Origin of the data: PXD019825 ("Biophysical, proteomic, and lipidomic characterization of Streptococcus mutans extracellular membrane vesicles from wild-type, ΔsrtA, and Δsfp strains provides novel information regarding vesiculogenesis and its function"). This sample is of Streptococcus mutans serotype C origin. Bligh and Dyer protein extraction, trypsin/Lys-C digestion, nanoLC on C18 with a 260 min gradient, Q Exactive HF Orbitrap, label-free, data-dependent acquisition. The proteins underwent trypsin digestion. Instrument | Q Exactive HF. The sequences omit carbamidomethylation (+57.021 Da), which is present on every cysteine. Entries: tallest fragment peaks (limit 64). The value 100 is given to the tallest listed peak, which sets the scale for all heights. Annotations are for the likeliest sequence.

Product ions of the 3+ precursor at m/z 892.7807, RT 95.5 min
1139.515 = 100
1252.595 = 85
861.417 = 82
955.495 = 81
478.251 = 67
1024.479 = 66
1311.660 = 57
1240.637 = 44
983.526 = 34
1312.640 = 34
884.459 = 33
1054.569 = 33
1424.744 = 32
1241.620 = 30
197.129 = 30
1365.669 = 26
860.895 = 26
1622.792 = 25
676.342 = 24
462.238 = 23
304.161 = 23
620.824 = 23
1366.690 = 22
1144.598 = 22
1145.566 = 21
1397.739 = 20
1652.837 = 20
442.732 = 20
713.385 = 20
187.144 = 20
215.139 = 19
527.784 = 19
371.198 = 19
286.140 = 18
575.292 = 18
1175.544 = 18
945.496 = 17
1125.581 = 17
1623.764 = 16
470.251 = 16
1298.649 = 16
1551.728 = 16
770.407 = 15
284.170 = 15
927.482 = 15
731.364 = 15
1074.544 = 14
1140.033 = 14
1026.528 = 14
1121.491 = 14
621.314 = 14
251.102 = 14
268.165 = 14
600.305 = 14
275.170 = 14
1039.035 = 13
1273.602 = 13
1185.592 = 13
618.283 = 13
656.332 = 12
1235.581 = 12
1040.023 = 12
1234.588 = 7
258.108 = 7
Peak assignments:
y2: 284.170
y3: 371.198
y5: 575.292
y6: 676.342
y8: 861.417
y9: 1024.479
y10: 1139.515
y11: 1252.595
y12: 1365.669
y14: 1551.728
y15: 1622.792
y20 2+: 1039.035
b5: 600.305
b6: 713.385
b7: 770.407
b8: 884.459
b8 2+: 442.732
b9: 955.495
b9 2+: 478.251
b10: 1054.569
b10 2+: 527.784
b11: 1125.581
b12: 1240.637
b12 2+: 620.824
b13: 1311.660
b13 2+: 656.332
b14: 1424.744
b16: 1652.837
y10-H2O: 1121.491
y11-H2O: 1234.588
y11-NH3: 1235.581
y11-NH3 2+: 618.283
internal-ADA: 258.108
internal-VAD: 286.140
Ranking:
- VRETNLGNAVADALLDYGQTGFSHK | 0.99
Chemical formula: C116H182N34O39
Precursor mass error: -3.8 ppm
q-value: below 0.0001
From protein: 5'-nucleotidase C-terminal domain-containing protein (IGS65_002255, A0AAX1K3E7)
Precursor neutral mass: 2675.320 Da
Order not fixed by the main ion series: V1-N5, G18-Q19, G21-F22, H24-K25